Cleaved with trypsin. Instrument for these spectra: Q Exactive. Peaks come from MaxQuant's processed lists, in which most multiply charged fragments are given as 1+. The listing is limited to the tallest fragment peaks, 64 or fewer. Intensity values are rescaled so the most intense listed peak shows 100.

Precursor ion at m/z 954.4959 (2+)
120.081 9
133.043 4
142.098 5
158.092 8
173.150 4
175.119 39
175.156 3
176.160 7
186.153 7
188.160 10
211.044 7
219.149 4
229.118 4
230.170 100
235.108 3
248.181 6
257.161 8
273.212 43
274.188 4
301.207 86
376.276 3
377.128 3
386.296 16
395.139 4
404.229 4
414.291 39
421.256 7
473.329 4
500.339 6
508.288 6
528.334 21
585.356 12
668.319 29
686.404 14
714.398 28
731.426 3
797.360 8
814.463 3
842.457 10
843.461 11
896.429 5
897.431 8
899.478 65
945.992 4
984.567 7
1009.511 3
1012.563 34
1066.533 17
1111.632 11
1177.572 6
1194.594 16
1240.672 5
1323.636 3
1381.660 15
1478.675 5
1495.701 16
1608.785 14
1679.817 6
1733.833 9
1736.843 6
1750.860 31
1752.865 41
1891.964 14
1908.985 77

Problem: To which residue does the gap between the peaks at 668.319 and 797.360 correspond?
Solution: The peaks are 129.041 apart, matching glutamate (E) with residue mass 129.043.

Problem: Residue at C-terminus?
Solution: It is arginine (R).

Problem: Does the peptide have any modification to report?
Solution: Reportable modification: yes; a TMT 6/10/11-plex tag on the N-terminus and carbamidomethylation on C11.

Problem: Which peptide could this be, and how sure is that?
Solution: [+229.1629]-ALNGEQGIVEC[+57.0215]SFVR (prob. 99%)

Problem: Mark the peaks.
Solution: y1+ = 175.12; y2+ = 274.19; y3+ = 421.26; y4+ = 508.29; y5+ = 668.32; y6+ = 797.36; y7+ = 896.43; y8+ = 1009.51; y9+ = 1066.53; y10+ = 1194.59; y11+ = 1323.64; b1+ = 301.21; b2+ = 414.29; b3+ = 528.33; b4+ = 585.36; b5+ = 714.40; b6+ = 842.46; b7+ = 899.48; b8+ = 1012.56; b9+ = 1111.63; b10+ = 1240.67; y1-NH3+ = 158.09; y2-NH3+ = 257.16; y3-NH3+ = 404.23; y10-NH3+ = 1177.57; a1+ = 273.21; a2+ = 386.30; a3+ = 500.34; a5+ = 686.40; a6+ = 814.46; a8+ = 984.57; internal-VE = 229.12; internal-SF = 235.11; internal-C[+57.0215]SF-H2O = 377.13; internal-C[+57.0215]SF = 395.14; imm(F) = 120.08; imm(C(cam)) = 133.04; whole tag = 230.17; b6+ isotope = 843.46